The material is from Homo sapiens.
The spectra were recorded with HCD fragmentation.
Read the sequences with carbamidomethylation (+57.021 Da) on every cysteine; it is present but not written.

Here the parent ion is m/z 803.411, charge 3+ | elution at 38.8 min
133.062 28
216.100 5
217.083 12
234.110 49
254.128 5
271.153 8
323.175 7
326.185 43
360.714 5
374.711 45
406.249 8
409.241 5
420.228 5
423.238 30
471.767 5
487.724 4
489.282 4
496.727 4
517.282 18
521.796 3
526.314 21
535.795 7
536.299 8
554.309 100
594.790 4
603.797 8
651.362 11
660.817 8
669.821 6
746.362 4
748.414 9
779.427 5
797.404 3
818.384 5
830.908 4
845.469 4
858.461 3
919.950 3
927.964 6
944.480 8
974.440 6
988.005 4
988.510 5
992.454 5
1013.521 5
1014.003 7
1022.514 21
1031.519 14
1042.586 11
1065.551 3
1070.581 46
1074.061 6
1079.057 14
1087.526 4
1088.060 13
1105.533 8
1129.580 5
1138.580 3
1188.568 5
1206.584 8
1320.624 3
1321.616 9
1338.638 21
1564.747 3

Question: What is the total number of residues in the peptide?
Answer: The peptide is 24 residues long.

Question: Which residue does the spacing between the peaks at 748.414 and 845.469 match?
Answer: Gap of 97.055 observed, consistent with residue mass 97.053 for proline (P).

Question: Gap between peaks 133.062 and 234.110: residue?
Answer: The gap amounts to 101.048; the matching residue is threonine (T) at residue mass 101.048.

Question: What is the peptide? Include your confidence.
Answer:
1. NRPSVPPPPQPPGVHSAGDSSLTN: near certain

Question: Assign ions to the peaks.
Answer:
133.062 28 y1
216.100 5 y2-H2O
217.083 12 y2-NH3
234.110 49 y2
254.128 5 b2-NH3
271.153 8 b2
323.175 7 internal-PPQ
326.185 43 b6++
360.714 5 unknown
374.711 45 b7++
406.249 8 unknown
409.241 5 unknown
420.228 5 internal-PPPQ
423.238 30 b8++
471.767 5 b9++
487.724 4 unknown
489.282 4 unknown
496.727 4 unknown
517.282 18 internal-PPPPQ
521.796 3 unknown
526.314 21 a5
535.795 7 b10++
536.299 8 b5-H2O
554.309 100 b5
594.790 4 unknown
603.797 8 unknown
651.362 11 b6
660.817 8 y14-H2O++
669.821 6 y14++
746.362 4 unknown
748.414 9 b7
779.427 5 b15++
797.404 3 p-H2O+++
818.384 5 unknown
830.908 4 y17++
845.469 4 b8
858.461 3 b17++
919.950 3 unknown
927.964 6 y19++
944.480 8 b19++
974.440 6 unknown
988.005 4 b20++
988.510 5 b20++ 13C
992.454 5 unknown
1013.521 5 unknown
1014.003 7 unknown
1022.514 21 b21-H2O++
1031.519 14 b21++
1042.586 11 a10
1065.551 3 unknown
1070.581 46 b10
1074.061 6 unknown
1079.057 14 b22-H2O++
1087.526 4 unknown
1088.060 13 b22++
1105.533 8 unknown
1129.580 5 b23-H2O++
1138.580 3 b23++
1188.568 5 unknown
1206.584 8 unknown
1320.624 3 y14-H2O
1321.616 9 y14-NH3
1338.638 21 y14
1564.747 3 unknown